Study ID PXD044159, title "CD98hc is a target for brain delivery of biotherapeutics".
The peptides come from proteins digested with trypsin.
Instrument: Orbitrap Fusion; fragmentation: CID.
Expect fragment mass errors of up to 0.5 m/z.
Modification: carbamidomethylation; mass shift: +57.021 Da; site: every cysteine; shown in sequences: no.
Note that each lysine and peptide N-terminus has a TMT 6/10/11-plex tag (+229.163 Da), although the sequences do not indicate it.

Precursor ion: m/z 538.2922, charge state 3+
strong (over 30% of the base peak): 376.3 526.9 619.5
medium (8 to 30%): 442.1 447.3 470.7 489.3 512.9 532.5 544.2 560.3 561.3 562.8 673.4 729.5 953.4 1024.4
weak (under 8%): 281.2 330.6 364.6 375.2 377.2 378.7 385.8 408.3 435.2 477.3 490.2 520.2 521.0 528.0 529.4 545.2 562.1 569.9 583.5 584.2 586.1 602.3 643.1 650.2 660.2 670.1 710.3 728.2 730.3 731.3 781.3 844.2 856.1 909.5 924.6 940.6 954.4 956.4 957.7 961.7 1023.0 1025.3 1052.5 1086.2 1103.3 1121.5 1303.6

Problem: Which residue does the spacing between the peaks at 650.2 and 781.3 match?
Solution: That is a gap of 131.1, so it matches methionine (M) (residue mass 131.0).

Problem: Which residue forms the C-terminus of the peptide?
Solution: Lysine [K].

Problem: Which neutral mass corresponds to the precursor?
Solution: In daltons, 1611.855, from (m/z − 1.00728) × 3.

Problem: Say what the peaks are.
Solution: 526.9 is b7++, 619.5 is b9++, 376.3 is y1, 561.3 is y3, 532.5 is parent-H2O+++, 953.4 is b6, 544.2 is y3-NH3, 447.3 is y2, 281.2 is y3++, 477.3 is b6++, 1052.5 is b7, 954.4 is b6 M+1, 650.2 is b3, 377.2 is y1 M+1, 545.2 is y3-NH3 M+1, 781.3 is b4

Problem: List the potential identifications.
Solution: LFCMGDVNAK - confident, 99%

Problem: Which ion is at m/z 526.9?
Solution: Peak m/z 526.9 -> b7++: the first 7 residues (LFCMGDV), charge 2+.